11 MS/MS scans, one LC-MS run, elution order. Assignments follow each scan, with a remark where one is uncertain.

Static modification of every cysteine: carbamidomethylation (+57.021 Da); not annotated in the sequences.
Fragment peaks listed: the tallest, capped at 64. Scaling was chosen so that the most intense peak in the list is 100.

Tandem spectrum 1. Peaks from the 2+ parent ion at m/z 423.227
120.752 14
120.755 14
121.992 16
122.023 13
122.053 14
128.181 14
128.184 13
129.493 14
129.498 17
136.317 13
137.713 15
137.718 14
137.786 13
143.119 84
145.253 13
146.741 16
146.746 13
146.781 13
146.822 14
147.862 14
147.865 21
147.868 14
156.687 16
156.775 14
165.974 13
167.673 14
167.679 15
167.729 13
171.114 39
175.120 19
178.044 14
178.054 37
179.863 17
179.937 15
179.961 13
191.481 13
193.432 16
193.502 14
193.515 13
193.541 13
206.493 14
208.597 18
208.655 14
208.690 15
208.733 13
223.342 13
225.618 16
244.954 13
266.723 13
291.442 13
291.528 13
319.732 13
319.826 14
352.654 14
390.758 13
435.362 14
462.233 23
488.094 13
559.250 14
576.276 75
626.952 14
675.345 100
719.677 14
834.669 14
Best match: AVVNSAER (confidence 70%)
Measured neutral mass: 844.439 Da
Annotation: 175.120 [y1+], 462.233 [y4+], 576.276 [y5+], 675.345 [y6+], 171.114 [b2+], 559.250 [y5-NH3+], 143.119 [a2+]

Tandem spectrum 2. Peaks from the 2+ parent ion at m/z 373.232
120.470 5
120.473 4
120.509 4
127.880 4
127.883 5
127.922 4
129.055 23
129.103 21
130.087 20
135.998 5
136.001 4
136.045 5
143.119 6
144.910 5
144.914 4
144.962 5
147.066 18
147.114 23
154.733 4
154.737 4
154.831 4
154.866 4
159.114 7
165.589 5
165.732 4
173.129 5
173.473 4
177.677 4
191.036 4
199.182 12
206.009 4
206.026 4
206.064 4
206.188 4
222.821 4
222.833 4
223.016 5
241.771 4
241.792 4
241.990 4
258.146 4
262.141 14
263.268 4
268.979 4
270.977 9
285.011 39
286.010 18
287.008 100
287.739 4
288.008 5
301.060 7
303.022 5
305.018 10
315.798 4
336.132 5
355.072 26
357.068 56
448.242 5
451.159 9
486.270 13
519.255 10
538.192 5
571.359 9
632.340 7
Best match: unknown
Measured neutral mass: 744.449 Da

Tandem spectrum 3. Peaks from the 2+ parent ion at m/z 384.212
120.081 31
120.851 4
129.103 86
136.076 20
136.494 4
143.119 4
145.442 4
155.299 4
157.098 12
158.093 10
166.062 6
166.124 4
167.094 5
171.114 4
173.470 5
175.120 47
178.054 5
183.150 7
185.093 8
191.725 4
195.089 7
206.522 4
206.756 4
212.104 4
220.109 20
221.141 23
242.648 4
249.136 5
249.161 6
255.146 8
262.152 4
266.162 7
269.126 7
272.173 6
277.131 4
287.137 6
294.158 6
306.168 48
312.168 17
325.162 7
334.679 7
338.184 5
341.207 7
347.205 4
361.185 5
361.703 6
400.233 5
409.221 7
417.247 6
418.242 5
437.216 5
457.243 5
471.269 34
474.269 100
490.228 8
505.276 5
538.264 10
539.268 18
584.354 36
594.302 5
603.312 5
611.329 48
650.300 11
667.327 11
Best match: unassigned
Measured neutral mass: 766.409 Da

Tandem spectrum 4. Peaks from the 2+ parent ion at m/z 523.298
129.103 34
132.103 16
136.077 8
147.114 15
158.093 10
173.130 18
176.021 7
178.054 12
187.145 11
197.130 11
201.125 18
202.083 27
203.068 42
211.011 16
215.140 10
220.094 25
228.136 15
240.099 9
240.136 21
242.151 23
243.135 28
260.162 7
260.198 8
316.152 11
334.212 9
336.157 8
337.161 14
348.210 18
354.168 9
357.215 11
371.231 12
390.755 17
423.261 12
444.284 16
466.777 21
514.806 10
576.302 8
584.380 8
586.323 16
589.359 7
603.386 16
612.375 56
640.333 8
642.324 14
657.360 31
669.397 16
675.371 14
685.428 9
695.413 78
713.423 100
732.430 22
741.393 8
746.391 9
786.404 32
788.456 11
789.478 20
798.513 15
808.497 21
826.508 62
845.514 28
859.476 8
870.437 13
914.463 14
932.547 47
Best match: unknown
Measured neutral mass: 1044.581 Da

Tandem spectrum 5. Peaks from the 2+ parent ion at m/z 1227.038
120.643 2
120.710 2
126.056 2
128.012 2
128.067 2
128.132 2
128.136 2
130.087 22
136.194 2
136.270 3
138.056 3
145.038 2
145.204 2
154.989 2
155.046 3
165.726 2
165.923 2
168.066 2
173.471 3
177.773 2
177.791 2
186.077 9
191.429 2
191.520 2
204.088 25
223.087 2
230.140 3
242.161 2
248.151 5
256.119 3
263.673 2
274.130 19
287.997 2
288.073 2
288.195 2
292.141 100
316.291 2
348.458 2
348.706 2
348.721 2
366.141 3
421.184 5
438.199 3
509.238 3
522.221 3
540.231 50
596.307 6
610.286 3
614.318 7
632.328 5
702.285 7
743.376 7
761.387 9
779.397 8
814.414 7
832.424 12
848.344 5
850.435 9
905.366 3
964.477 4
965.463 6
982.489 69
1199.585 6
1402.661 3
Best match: unidentified
Measured neutral mass: 2452.061 Da

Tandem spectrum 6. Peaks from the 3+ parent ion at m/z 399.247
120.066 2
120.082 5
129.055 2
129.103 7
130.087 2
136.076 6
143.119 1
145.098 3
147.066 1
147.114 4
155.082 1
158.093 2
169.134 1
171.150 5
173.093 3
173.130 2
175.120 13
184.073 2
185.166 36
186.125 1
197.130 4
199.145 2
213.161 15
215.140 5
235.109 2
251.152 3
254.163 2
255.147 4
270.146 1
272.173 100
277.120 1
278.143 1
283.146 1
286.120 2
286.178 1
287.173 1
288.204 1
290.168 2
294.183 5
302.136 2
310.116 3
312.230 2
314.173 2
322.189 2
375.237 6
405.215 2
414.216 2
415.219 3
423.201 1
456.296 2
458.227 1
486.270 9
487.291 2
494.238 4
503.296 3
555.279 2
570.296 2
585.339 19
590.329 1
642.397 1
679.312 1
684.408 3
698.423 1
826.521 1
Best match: no peptide assigned
Measured neutral mass: 1194.719 Da

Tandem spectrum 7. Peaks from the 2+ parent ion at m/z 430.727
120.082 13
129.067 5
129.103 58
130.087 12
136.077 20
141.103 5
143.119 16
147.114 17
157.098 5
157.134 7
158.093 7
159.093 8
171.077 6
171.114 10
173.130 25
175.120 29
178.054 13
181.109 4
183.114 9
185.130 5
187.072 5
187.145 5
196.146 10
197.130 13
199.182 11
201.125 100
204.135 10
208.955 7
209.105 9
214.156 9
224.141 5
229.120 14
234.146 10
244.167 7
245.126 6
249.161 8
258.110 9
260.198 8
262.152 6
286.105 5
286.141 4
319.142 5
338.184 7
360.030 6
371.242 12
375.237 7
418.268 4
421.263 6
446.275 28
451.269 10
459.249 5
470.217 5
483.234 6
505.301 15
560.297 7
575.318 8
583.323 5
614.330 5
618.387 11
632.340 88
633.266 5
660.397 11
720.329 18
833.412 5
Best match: DLGEAISR (confidence 95%)
Elemental formula: C35H61N11O14; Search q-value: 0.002; Taxon: Kuenenia stuttgartiensis; Measured neutral mass: 859.439 Da
Annotation: 175.120 [y1+], 262.152 [y2+], 375.237 [y3+], 446.275 [y4+], 575.318 [y5+], 632.340 [y6+], 229.120 [b2+], 286.141 [b3+], 158.093 [y1-NH3+], 245.126 [y2-NH3+], 614.330 [y6-H2O+], 201.125 [a2+], 258.110 [int(GEA)]

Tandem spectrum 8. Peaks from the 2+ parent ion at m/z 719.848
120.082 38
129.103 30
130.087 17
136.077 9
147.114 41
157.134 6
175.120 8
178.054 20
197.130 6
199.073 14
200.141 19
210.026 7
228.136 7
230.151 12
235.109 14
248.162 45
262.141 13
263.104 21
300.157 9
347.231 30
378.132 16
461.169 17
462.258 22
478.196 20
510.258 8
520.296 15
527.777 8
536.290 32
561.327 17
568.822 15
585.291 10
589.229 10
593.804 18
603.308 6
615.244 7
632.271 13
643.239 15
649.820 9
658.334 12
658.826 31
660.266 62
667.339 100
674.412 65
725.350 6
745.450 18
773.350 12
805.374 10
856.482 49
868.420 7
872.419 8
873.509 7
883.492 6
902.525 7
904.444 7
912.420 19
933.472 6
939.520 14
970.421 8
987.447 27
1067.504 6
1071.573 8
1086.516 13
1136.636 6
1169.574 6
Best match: no confident match
Measured neutral mass: 1437.681 Da

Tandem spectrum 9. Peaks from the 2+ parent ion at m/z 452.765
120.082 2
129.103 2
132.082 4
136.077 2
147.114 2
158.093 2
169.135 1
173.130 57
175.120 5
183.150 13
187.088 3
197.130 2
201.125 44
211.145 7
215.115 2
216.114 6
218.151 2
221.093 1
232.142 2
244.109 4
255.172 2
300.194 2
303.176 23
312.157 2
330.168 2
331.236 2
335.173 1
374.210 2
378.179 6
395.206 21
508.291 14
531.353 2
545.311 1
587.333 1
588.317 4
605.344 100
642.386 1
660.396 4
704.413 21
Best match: unknown
Measured neutral mass: 903.515 Da

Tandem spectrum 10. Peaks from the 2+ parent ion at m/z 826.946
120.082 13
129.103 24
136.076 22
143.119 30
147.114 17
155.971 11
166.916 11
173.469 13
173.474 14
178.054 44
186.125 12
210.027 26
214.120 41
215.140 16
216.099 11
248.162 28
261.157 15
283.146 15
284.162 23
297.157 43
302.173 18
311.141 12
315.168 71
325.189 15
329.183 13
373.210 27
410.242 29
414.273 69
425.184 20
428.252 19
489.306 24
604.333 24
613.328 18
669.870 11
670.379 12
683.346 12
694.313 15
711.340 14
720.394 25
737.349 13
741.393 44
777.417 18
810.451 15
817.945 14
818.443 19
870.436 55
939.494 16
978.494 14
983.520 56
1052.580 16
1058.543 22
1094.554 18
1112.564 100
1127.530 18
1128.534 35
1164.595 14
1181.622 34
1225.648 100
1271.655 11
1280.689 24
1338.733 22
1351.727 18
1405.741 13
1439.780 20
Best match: VNTLLEIEHDLQTK (confidence 99%)
Elemental formula: C72H121N19O25; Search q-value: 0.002; Measured neutral mass: 1651.877 Da
Annotation: 147.114 [y1+], 248.162 [y2+], 489.306 [y4+], 604.333 [y5+], 741.393 [y6+], 870.436 [y7+], 983.520 [y8+], 1112.564 [y9+], 1225.648 [y10+], 613.328 [y10++], 1338.733 [y11+], 669.870 [y11++], 1439.780 [y12+], 720.394 [y12++], 777.417 [y13++], 214.120 [b2+], 315.168 [b3+], 428.252 [b4+], 670.379 [b6+], 1164.595 [b10+], 1405.741 [b12+], 129.103 [y1-H2O+], 1094.554 [y9-H2O+], 297.157 [b3-H2O+], 410.242 [b4-H2O+], 186.125 [a2+], 817.945 [p-H2O++], 818.443 [p-NH3++], 215.140 [int(TL)], 216.099 [int(NT)], 329.183 [int(NTL)]

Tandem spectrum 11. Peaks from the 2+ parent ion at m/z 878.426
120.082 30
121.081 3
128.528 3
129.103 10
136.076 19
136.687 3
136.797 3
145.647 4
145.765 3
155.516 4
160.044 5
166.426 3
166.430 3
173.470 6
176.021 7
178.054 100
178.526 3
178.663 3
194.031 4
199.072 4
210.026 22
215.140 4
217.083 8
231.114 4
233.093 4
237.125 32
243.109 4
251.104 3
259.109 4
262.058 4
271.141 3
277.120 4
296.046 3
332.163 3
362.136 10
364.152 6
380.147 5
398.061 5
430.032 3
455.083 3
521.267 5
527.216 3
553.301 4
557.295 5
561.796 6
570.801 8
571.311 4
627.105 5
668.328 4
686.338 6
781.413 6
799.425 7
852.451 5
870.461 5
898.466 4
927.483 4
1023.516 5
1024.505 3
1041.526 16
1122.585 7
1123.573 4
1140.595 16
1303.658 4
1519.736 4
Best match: no reliable match
Measured neutral mass: 1754.837 Da

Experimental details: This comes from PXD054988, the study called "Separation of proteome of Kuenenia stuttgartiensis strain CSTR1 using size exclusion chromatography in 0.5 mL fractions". Sample species: Candidatus Kuenenia stuttgartensis. Cell extract of the anammox bacterium Kuenenia stuttgartiensis strain CSTR1 was separated by size exclusion chromatography into 0.5 mL fractions. Each fraction and the crude extract were analysed by shotgun proteomics to map protein elution profiles. Sample details: run type: fraction series; strain: CSTR1; material: cell extract; extract: size exclusion fraction F3 (0.5 mL); fraction: F3. Enzyme used for proteolysis: trypsin. Note that the data were acquired on Orbitrap Fusion with HCD fragmentation.